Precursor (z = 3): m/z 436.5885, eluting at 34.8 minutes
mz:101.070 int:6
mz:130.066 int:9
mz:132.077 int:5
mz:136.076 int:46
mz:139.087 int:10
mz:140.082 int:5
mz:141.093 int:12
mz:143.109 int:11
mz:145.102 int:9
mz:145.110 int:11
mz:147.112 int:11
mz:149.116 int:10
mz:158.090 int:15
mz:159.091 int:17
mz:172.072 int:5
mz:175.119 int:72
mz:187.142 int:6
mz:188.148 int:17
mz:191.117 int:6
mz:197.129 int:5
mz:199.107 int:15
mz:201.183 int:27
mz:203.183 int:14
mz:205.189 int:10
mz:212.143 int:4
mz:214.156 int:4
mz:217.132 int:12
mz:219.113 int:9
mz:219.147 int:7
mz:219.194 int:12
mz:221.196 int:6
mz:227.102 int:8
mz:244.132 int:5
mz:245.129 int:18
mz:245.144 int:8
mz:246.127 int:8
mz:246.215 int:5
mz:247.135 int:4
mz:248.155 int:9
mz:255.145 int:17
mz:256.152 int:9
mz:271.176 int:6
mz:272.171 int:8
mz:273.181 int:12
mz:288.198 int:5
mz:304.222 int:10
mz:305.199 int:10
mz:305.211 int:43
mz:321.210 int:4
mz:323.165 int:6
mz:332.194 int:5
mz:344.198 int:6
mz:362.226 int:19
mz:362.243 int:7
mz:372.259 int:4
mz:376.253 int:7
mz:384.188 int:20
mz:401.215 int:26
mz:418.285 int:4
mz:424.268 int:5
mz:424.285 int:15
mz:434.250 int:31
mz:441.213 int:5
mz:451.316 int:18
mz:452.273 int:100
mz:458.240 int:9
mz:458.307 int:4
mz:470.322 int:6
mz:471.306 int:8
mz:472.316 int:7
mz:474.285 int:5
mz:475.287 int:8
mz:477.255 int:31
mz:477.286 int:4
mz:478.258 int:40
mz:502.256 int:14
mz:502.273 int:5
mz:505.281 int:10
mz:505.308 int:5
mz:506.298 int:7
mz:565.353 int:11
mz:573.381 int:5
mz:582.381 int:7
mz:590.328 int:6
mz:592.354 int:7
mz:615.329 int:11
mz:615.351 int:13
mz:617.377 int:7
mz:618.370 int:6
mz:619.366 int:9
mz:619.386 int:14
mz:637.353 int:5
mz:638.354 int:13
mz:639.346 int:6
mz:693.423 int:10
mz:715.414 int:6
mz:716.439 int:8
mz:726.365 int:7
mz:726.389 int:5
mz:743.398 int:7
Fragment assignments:
y1 +R 175.119
y3 +PE 401.215
y4 +T 502.256
y5 +L 615.351
y6 +Q 743.398
b1 +(+304.21)-F 452.273
b3 +LQ 693.423
y1-NH3 158.090
y3-NH3 384.188
y6-NH3 726.389
a1 424.285
Imm-Q 101.070
intact tag 305.211
Match: (+304.21)-FLQLTPER
Match probability: 0.99
Other possibilities: none found
Chemical formula: C53[13C]7H98N15[15N]O16; Calculated mass: 1306.7552 Da; Backbone bonds with an ion: 6 of 7; Source protein: Superoxide dismutase copper chaperone (CCS, A0ABI8AS91); Position in protein: 105-112; Organism: Felis catus; Precursor neutral mass: 1306.744 Da

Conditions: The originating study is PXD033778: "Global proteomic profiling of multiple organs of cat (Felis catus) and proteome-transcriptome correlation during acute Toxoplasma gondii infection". Origin (species): Felis catus. Cats were orally infected with Toxoplasma gondii PRU cysts or given PBS, and six organs were harvested on day 7 post-infection. iTRAQ 8-plex proteomics compared infected and control cats in each organ. Sample conditions: time: 7 days post-infection. Proteins were subjected to digestion with trypsin. MS used: TripleTOF 5600.